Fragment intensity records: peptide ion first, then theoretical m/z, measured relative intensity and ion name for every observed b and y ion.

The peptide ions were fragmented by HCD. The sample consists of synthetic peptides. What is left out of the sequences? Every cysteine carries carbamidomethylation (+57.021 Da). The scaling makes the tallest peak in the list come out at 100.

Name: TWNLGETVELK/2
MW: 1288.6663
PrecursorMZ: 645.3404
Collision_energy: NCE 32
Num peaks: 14
147.113 11 y1
260.197 17 y2
288.134 89 b2
389.239 13 y3
402.177 31 b3
488.308 7 y4
515.261 8 b4
572.283 2 b5
589.356 15 y5
718.398 8 y6
775.420 80 y7
888.504 35 y8
1002.547 100 y9
1188.626 2 y10

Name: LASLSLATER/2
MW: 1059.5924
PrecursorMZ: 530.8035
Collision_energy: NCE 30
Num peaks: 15
175.119 4 y1
185.128 52 b2
272.160 26 b3
304.162 3 y2
338.685 1 y6++
385.245 1 b4
405.209 10 y3
472.277 3 b5
474.261 1 y9++
476.246 33 y4
589.330 30 y5
676.362 98 y6
789.446 24 y7
876.479 100 y8
947.516 28 y9

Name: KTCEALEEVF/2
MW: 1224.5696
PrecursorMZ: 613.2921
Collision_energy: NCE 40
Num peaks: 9
166.086 100 y1
230.150 3 b2
265.155 17 y2
390.181 3 b3
519.223 11 b4
590.260 31 b5
703.344 32 b6
832.387 37 b7
961.430 24 b8

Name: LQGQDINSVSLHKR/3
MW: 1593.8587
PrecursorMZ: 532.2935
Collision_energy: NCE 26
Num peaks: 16
175.119 2 y1
242.150 19 b2
299.171 2 b3
320.698 2 y5++
413.748 2 y7++
440.273 3 y3
470.770 5 y8++
527.312 7 y9++
584.825 8 y10++
640.389 7 y5
648.855 4 y11++
677.365 100 y12++
739.457 2 y6
741.395 10 y13++
826.489 2 y7
940.532 5 y8

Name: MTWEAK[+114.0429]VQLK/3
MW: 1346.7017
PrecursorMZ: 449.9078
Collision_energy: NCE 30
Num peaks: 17
147.113 47 y1
233.095 42 b2
244.166 7 y4++
260.197 51 y2
365.235 9 y5++
388.255 46 y3
400.753 10 y6++
419.175 5 b3
465.274 3 y7++
487.324 100 y4
548.217 10 b4
558.314 31 y8++
608.838 14 y9++
619.254 6 b5
729.462 32 y5
800.499 80 y6
929.541 99 y7

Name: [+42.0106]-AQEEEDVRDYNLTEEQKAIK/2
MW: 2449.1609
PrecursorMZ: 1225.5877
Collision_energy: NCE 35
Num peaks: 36
147.113 18 y1
242.114 33 b2
260.197 14 y2
331.234 43 y3
371.156 28 b3
459.329 31 y4
500.199 17 b4
587.388 15 y5
629.241 5 b5
696.289 5 b11++
716.430 14 y6
744.268 5 b6
752.831 10 b12++
803.355 6 b13++
804.423 3 y13++
843.337 6 b7
845.473 10 y7
853.957 41 y14++
911.471 5 y15++
946.520 8 y8
975.992 5 y16++
999.438 16 b8
1040.513 6 y17++
1059.604 3 y9
1095.993 100 b18++
1114.465 30 b9
1152.535 18 b19++
1277.528 17 b10
1336.711 8 y11
1391.571 25 b11
1451.738 4 y12
1504.655 23 b12
1605.703 12 b13
1734.745 13 b14
1863.788 12 b15
1991.846 6 b16

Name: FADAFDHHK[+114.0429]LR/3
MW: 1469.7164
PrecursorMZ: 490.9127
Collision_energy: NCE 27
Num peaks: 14
175.119 5 y1
219.113 11 b2
288.203 3 y2
334.140 5 b3
402.733 16 y5++
460.246 5 y6++
530.341 7 y3
533.781 9 y7++
569.299 22 y8++
626.813 100 y9++
662.331 61 y10++
667.400 12 y4
804.459 4 y5
919.486 3 y6

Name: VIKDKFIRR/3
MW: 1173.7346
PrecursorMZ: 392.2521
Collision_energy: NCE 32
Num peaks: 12
175.119 16 y1
213.160 3 b2
296.190 1 y4++
331.220 2 y2
360.237 54 y5++
417.751 22 y6++
444.304 2 y3
481.798 100 y7++
538.340 49 y8++
591.373 3 y4
719.468 3 y5
834.494 3 y6

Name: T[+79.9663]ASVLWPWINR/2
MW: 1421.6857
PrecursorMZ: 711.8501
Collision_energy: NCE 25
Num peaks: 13
175.119 3 y1
253.058 9 b2
289.162 4 y2
340.090 5 b3
436.232 4 y6++
439.159 7 b4
552.243 7 b5
685.378 100 y5
738.322 4 b6
871.457 68 y6
984.541 47 y7
1083.610 22 y8
1170.642 4 y9

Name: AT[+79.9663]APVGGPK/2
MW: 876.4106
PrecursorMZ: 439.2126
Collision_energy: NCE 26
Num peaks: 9
244.166 4 y2
253.058 4 b2
277.668 59 y6++
301.187 3 y3
313.187 3 y7++
358.208 11 y4
457.277 7 y5
554.330 100 y6
625.367 28 y7

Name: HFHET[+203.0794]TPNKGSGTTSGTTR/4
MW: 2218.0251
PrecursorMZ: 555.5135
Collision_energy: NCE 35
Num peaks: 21
175.119 12 y1
276.122 2 b4++
276.167 4 y2
285.135 93 b2
311.661 2 y6++
377.214 3 y3
422.194 11 b3
434.236 23 y4
521.268 50 y5
526.770 22 y11++
551.236 14 b4
622.315 25 y6
632.318 39 y13++
682.842 4 y14++
723.363 12 y7
780.385 34 y8
867.417 61 y9
924.438 100 y10
1052.533 12 y11
1166.576 8 y12
1263.629 18 y13

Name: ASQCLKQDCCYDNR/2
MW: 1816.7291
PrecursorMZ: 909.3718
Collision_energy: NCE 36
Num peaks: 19
175.119 16 y1
287.135 9 b3
289.162 100 y2
404.189 9 y3
447.166 21 b4
560.250 3 b5
567.252 8 y4
629.751 4 y9++
686.293 2 y10++
727.283 5 y5
766.308 4 y11++
816.403 4 b7
887.313 49 y6
931.430 3 b8
1002.340 47 y7
1130.399 64 y8
1258.494 47 y9
1371.578 16 y10
1531.609 7 y11